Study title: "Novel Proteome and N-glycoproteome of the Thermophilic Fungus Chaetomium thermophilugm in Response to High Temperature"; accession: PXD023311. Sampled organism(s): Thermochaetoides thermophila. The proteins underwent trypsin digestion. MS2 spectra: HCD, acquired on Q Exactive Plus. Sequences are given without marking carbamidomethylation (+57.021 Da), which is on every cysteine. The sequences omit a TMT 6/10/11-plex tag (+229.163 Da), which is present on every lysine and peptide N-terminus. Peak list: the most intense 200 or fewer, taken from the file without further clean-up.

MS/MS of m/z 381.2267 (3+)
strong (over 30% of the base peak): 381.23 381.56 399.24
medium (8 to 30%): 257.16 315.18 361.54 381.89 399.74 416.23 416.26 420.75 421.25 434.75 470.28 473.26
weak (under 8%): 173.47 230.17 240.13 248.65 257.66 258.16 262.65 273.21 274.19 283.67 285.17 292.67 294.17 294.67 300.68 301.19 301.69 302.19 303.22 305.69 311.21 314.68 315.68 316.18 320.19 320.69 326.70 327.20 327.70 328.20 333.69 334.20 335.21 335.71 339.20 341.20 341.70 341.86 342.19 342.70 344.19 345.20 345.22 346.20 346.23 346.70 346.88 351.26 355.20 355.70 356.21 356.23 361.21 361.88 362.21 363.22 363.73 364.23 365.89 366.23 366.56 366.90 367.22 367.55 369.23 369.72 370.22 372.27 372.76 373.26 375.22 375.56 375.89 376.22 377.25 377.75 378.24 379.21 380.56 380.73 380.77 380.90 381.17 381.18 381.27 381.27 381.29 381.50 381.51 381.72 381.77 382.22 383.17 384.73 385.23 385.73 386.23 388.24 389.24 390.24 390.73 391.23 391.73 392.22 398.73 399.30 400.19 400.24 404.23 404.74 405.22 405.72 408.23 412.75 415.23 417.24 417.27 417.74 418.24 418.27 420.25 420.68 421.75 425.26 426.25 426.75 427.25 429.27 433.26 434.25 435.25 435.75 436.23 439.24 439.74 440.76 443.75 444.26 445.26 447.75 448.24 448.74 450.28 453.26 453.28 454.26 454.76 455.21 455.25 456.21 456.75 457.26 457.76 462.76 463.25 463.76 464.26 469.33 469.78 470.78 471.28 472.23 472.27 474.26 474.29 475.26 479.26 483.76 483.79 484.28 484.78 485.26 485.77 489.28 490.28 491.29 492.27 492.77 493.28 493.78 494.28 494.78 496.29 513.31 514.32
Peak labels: intact tag (230.17), int. PAA (240.13), y5++ (257.16), y5++ isotope (257.66), y5++ 2nd isotope (258.16), y2 (274.19), int. AGR (285.17), b4++ (315.18), b4++ isotope (315.68), b4++ 2nd isotope (316.18), y6-NH3++ (326.70), y6-NH3++ isotope (327.20), y6-NH3++ 2nd isotope (327.70), y3-NH3 (328.20), y6++ (335.21), y6++ isotope (335.71), int. PAAV (339.20), b1 (345.20), y3 (345.22), b1 isotope (346.20), y3 isotope (346.23), b5-NH3++ (355.20), b5-NH3++ isotope (355.70), y7++ (363.73), y7++ isotope (364.23), p-H2O+++ (375.22), p-H2O+++ isotope (375.56), p-H2O+++ 2nd isotope (375.89), p+++ (381.23), int. AGRP (382.22), a2 (388.24), a2 isotope (389.24), y8-NH3++ (390.73), y8++ (399.24), y8++ isotope (399.74), y8++ 2nd isotope (400.24), b2 (416.23), y4 (416.26), b2 isotope (417.24), y4 isotope (417.27), b2 2nd isotope (418.24), y4 2nd isotope (418.27), b7++ (434.75), b7++ isotope (435.25), b7++ 2nd isotope (435.75), a3 (445.26), b3-H2O (455.25), b3 (473.26), b3 isotope (474.26), b3 2nd isotope (475.26), b8++ (484.28), y5-NH3 (496.29), y5 (513.31), y5 isotope (514.32)
Potential peptides:
* DAGRPAAVR (confidence 99%)
Modified residues: only the fixed ones
Monoisotopic mass: 1140.6566 Da
Share of listed intensity explained: 56%
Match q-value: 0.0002
Protein's organism: Chaetomium thermophilum
Stretches of unproven order: none